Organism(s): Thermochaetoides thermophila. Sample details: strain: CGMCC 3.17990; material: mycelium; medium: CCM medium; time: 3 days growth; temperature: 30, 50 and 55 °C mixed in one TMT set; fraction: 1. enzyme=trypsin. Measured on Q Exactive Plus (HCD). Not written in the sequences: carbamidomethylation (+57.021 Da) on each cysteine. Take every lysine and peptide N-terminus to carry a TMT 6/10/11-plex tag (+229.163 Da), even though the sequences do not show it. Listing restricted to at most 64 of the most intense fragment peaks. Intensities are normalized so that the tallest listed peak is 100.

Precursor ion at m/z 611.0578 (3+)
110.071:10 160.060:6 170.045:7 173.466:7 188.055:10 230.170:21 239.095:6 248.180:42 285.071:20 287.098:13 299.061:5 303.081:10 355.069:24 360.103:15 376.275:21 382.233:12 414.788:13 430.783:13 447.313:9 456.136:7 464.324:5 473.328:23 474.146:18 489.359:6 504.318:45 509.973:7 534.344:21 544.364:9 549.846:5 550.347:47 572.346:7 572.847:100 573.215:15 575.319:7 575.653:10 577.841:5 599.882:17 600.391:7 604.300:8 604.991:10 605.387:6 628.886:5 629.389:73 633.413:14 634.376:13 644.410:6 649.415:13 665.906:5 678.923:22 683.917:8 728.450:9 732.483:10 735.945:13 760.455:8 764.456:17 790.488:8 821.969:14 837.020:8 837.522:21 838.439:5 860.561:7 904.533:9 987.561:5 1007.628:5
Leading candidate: KLQVGDVVSAK - high, 99%
PTMs: only the fixed ones
Calculated mass: 1830.1547 Da
Matched intensity: 23%
Backbone bonds with an ion: 7 of 10
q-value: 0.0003
Protein: rRNA biogenesis protein RRP5 (CTHT_0026810, G0S6T5)
Residues: 718-728
Protein's organism: Chaetomium thermophilum
Precursor neutral mass: 1830.152 Da
Order not shown by the fragments: K1-Q3, G5-D6
Assignments:
y1 376.28
y2 447.31
y3 534.34
y4 633.41
y5 732.48
y7 904.53
b3++ 414.79
b4++ 464.32
b6++ 550.35
b7++ 599.88
b8++ 649.42
b10++ 728.45
precursor-NH3+++ 605.39
whole tag 230.17